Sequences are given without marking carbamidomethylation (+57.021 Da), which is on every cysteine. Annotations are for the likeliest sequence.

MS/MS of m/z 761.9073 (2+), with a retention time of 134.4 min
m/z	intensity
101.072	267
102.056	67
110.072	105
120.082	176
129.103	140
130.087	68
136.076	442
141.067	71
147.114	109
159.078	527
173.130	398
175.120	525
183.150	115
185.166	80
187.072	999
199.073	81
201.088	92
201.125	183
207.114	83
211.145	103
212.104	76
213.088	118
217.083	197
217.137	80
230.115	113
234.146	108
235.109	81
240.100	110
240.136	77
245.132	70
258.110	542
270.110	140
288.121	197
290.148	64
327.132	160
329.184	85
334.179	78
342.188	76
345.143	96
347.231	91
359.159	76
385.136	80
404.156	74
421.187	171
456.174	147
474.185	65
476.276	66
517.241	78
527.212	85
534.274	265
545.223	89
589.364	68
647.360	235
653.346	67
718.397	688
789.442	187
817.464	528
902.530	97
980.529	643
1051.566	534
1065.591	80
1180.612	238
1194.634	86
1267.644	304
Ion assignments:
101.072 immonium Q
102.056 immonium E
129.103 y1-H2O
130.087 y1-NH3
136.076 immonium Y
147.114 y1
173.130 a2
201.125 b2
234.146 y2
329.184 b3
347.231 y3
476.276 y4
589.364 y5
718.397 y6
789.442 y7
902.530 y8
1065.591 y9
1194.634 y10
Possible peptides:
1) SLQEYLAELELSK: firm
Formula: C68H111N15O24
Calculated monoisotopic mass: 1521.7926 Da
Share of listed intensity explained: 27%
Bonds covered: 11 of 12
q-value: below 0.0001
Protein: Ribosome-associated protein STM1 (STM1, A0A1D8PK71)
Organism: Candida albicans
Looks chimeric with: DAASEAYVAILMDR/2 at m/z 762.88, with y1 175.120, b2 187.072, b3 258.110, y2 290.148, b4 345.143, y3 421.187, b5 474.185, y4 534.274, b6 545.223, y5 647.360, y7 817.464, y8 980.529, y9 1051.566, y10 1180.612, y11 1267.644

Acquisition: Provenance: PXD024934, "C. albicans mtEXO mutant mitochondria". Taxonomy: Candida albicans. Experimental condition: material: isolated mitochondria; extract: FASP trypsin digest. Peptides were generated by digestion with trypsin. Mass spectrometer: LTQ Orbitrap Elite. Fragmentation method: HCD.